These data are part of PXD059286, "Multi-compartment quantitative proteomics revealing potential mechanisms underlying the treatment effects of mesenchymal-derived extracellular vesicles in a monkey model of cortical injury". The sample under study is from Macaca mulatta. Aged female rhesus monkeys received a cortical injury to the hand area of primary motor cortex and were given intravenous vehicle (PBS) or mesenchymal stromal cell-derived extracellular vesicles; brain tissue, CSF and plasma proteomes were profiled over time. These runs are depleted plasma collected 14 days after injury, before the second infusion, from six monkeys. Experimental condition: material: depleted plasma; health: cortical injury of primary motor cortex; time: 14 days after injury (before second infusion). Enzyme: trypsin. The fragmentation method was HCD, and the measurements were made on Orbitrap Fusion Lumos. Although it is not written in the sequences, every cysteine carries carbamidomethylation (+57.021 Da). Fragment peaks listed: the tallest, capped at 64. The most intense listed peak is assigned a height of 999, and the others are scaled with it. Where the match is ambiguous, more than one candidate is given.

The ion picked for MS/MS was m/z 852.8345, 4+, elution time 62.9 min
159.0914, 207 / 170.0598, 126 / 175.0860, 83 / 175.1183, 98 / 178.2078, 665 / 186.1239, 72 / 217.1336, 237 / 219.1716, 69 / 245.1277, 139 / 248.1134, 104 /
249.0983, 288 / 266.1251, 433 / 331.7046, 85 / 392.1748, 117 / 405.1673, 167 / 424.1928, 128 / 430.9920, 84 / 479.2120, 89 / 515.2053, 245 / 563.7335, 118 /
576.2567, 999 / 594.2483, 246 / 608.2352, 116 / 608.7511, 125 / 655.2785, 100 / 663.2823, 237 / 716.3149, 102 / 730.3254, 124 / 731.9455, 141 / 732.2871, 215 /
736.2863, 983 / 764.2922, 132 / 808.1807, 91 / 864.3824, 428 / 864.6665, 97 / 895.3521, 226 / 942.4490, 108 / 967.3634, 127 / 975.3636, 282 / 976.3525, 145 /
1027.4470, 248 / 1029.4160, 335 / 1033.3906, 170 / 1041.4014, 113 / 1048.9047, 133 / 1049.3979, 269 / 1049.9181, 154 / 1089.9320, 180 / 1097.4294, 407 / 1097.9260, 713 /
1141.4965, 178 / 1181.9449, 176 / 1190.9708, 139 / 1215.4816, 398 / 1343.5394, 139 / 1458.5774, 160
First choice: HQSACKDSDWPFCSDEDW[+15.9949]NYKCPSGCR (confidence 90%)
Chemical formula: C141H198N42O50S4
Monoisotopic mass: 3407.3125 Da
Error: -1.1 ppm
Bond coverage: 17 of 26
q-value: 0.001
Neutral mass: 3407.309 Da
Ion assignments:
159.0914, 207 [imm. W] / 170.0598, 126 [none] / 175.0860, 83 [none] / 175.1183, 98 [y1] / 178.2078, 665 [none] / 186.1239, 72 [none] / 217.1336, 237 [PF-CO internal] / 219.1716, 69 [none] / 245.1277, 139 [PF internal] / 248.1134, 104 [b2-H2O] /
249.0983, 288 [b2-NH3] / 266.1251, 433 [b2] / 331.7046, 85 [none] / 392.1748, 117 [y3] / 405.1673, 167 [b7-H2O++] / 424.1928, 128 [b4] / 430.9920, 84 [none] / 479.2120, 89 [y4] / 515.2053, 245 [b9++] / 563.7335, 118 [none] /
576.2567, 999 [y5] / 594.2483, 246 [none] / 608.2352, 116 [b10++] / 608.7511, 125 [none] / 655.2785, 100 [none] / 663.2823, 237 [y10-H2O++] / 716.3149, 102 [none] / 730.3254, 124 [none] / 731.9455, 141 [y17+++] / 732.2871, 215 [none] /
736.2863, 983 [y6] / 764.2922, 132 [none] / 808.1807, 91 [none] / 864.3824, 428 [y7] / 864.6665, 97 [none] / 895.3521, 226 [y14++] / 942.4490, 108 [none] / 967.3634, 127 [b16-NH3++] / 975.3636, 282 [y15++] / 976.3525, 145 [none] /
1027.4470, 248 [y8] / 1029.4160, 335 [b9] / 1033.3906, 170 [b17++] / 1041.4014, 113 [none] / 1048.9047, 133 [y16++] / 1049.3979, 269 [y16++ 13C] / 1049.9181, 154 [none] / 1089.9320, 180 [none] / 1097.4294, 407 [y17++] / 1097.9260, 713 [y17++ 13C] /
1141.4965, 178 [y9] / 1181.9449, 176 [y18-NH3++] / 1190.9708, 139 [none] / 1215.4816, 398 [b10] / 1343.5394, 139 [y10] / 1458.5774, 160 [y11]